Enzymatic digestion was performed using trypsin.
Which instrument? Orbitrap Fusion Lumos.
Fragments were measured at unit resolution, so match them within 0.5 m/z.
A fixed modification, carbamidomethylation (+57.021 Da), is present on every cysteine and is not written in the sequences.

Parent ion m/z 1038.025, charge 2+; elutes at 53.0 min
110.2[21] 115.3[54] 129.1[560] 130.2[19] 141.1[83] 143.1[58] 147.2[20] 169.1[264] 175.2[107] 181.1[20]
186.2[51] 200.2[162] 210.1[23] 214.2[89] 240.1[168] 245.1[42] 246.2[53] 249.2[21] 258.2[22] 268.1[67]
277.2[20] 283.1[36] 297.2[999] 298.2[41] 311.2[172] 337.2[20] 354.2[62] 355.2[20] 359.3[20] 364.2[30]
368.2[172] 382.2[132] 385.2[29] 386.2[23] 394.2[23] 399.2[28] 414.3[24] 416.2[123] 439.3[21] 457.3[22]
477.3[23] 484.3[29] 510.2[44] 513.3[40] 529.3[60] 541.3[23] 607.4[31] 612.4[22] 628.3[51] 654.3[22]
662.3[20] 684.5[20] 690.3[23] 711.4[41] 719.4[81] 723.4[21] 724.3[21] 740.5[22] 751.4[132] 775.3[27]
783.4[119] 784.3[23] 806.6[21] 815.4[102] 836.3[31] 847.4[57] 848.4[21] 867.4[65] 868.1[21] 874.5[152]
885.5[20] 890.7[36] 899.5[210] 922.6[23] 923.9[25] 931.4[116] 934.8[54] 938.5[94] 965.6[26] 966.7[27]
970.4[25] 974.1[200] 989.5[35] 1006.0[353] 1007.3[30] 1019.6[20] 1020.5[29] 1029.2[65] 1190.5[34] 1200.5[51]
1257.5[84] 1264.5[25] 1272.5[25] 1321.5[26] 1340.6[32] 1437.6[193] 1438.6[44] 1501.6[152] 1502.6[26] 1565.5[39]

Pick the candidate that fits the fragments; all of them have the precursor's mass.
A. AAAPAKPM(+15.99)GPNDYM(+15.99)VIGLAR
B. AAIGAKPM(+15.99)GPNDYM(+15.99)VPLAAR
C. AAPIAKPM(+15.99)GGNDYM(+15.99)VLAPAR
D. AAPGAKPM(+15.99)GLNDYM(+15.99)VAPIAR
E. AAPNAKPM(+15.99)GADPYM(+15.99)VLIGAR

A fits best.

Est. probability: 0.99
Ions assigned: 143.1 b2 | 175.2 y1 | 186.2 a3 | 214.2 b3 | 246.2 y2 | 283.1 a4 | 311.2 b4 | 354.2 a5 | 359.3 y3 | 364.2 b5-H2O | 382.2 b5 | 399.2 y4-NH3 | 416.2 y4 | 510.2 b6 | 529.3 y5 | 607.4 b7 | 628.3 y6 | 783.4 a9 or y14++ | 847.4 y15++ | 931.4 y17++ | 938.5 y8 | 1029.2 prec-H2O++